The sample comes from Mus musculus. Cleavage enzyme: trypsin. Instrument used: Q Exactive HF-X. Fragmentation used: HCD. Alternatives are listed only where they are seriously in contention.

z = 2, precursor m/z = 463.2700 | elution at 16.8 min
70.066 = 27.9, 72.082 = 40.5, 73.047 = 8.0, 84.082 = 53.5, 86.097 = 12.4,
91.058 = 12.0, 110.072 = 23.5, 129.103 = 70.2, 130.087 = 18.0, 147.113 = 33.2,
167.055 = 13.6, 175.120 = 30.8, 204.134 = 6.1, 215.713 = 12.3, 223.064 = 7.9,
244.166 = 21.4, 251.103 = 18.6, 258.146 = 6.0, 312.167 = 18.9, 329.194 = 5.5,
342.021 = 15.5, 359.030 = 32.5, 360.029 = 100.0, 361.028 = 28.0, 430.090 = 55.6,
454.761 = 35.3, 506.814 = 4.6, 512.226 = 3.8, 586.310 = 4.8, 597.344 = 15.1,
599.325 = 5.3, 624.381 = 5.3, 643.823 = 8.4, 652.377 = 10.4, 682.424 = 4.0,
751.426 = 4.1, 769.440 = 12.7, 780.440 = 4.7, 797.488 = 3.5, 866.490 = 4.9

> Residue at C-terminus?
Arginine [R].

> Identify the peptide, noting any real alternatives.
* RAVAAQPGR, 95%

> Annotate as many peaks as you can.
immonium P = 70.066 | immonium V = 72.082 | y1 = 175.120 | y3-NH3 = 312.167 | y3 = 329.194 | parent-NH3++ = 454.761 | b6 = 597.344 | y6 = 599.325 | b8 = 751.426 | y8 = 769.440

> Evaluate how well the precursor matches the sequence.
Calculation gives m/z 463.2700, hence an error of +0.1 ppm.